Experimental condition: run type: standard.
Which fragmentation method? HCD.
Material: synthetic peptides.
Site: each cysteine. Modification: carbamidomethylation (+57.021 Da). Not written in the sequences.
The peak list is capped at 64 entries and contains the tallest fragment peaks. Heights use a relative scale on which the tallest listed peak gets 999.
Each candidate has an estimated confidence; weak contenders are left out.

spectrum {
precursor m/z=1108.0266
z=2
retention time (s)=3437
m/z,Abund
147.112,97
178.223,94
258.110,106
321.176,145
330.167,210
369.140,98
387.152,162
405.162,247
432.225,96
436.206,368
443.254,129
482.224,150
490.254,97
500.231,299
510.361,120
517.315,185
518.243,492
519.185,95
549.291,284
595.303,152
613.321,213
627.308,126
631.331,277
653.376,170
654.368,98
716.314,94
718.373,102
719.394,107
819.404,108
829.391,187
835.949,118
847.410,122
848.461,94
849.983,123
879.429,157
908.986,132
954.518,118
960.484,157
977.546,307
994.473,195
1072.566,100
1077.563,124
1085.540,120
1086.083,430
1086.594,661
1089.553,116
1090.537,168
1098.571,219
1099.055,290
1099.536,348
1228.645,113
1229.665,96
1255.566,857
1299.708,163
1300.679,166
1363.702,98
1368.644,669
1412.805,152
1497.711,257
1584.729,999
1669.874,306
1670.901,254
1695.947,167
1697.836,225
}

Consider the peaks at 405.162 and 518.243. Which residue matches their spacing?
A difference of 113.081 is observed; it matches leucine or isoleucine (L/I), residue mass 113.084.

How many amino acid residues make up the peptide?
It has 20 residues.

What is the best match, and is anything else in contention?
STSELISELFNDCGLLDSSK, secure, 99%

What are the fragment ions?
1584.729 -> y14, 1255.566 -> y11, 1368.644 -> y12, 518.243 -> b5, 436.206 -> y4, 500.231 -> b5-H2O, 549.291 -> y5, 631.331 -> b6, 1497.711 -> y13, 405.162 -> b4, 1697.836 -> y15, 613.321 -> b6-H2O, 330.167 -> SEL internal, 829.391 -> b8-H2O, 387.152 -> b4-H2O, 879.429 -> y8, 960.484 -> b9, 321.176 -> y3, 443.254 -> SELI internal, 847.410 -> b8, 1089.553 -> b10-H2O, 719.394 -> y7, 258.110 -> b3-H2O, 718.373 -> b7, 490.254 -> a5, 147.112 -> y1